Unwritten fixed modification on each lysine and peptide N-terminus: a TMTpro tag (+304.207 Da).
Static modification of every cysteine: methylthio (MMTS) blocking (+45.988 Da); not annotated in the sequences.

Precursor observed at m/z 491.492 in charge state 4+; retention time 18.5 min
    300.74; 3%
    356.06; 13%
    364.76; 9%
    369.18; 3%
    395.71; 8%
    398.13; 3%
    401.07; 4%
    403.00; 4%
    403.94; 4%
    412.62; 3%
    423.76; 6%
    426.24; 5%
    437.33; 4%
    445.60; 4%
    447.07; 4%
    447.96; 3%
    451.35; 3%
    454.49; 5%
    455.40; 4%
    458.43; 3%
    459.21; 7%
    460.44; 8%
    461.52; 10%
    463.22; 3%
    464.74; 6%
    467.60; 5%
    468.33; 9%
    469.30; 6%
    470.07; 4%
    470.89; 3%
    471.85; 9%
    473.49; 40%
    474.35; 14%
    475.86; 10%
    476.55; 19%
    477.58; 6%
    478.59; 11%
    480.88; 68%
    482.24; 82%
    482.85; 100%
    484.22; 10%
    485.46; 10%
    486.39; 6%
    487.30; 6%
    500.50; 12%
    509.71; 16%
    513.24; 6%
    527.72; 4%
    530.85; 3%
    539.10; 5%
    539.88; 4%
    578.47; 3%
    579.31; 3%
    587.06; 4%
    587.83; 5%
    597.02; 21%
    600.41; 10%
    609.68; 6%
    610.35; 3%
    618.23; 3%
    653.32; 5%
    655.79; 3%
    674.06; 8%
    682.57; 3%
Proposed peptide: YGQHGSGSR(+0.98)QSSGHGR
Probability: 65%
Not ruled out: YGQHGSGSRQ(+0.98)SSGHGR (20%); something else (15%)
These differ only in where the modification sits.
Organism: Homo sapiens
Annotated peaks for the first candidate:
    300.74; 3% ?
    356.06; 13% ?
    364.76; 9% y7^2
    369.18; 3% y3
    395.71; 8% b4^2
    398.13; 3% ?
    401.07; 4% ?
    403.00; 4% ?
    403.94; 4% ?
    412.62; 3% ?
    423.76; 6% ?
    426.24; 5% y4
    437.33; 4% ?
    445.60; 4% ?
    447.07; 4% ?
    447.96; 3% ?
    451.35; 3% ?
    454.49; 5% ?
    455.40; 4% ?
    458.43; 3% ?
    459.21; 7% ?
    460.44; 8% ?
    461.52; 10% ?
    463.22; 3% ?
    464.74; 6% ?
    467.60; 5% ?
    468.33; 9% b1
    469.30; 6% ?
    470.07; 4% ?
    470.89; 3% ?
    471.85; 9% ?
    473.49; 40% ?
    474.35; 14% ?
    475.86; 10% ?
    476.55; 19% ?
    477.58; 6% ?
    478.59; 11% ?
    480.88; 68% ?
    482.24; 82% ?
    482.85; 100% ?
    484.22; 10% ?
    485.46; 10% ?
    486.39; 6% ?
    487.30; 6% ?
    500.50; 12% ?
    509.71; 16% ?
    513.24; 6% y5
    527.72; 4% ?
    530.85; 3% ?
    539.10; 5% ?
    539.88; 4% ?
    578.47; 3% ?
    579.31; 3% ?
    587.06; 4% ?
    587.83; 5% ?
    597.02; 21% ?
    600.41; 10% y6
    609.68; 6% ?
    610.35; 3% ?
    618.23; 3% ?
    653.32; 5% b3
    655.79; 3% ?
    674.06; 8% ?
    682.57; 3% ?

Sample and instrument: Sampled organism(s): Homo sapiens. Experimental condition: strain: neuroblastoma cell line expressing inducible ALK-BirA*; material: cells; extract: streptavidin pull-down of biotinylated proteins. The digest was prepared with trypsin. Measured on Orbitrap Fusion Lumos (CID). Expect fragment mass errors of up to 0.5 m/z.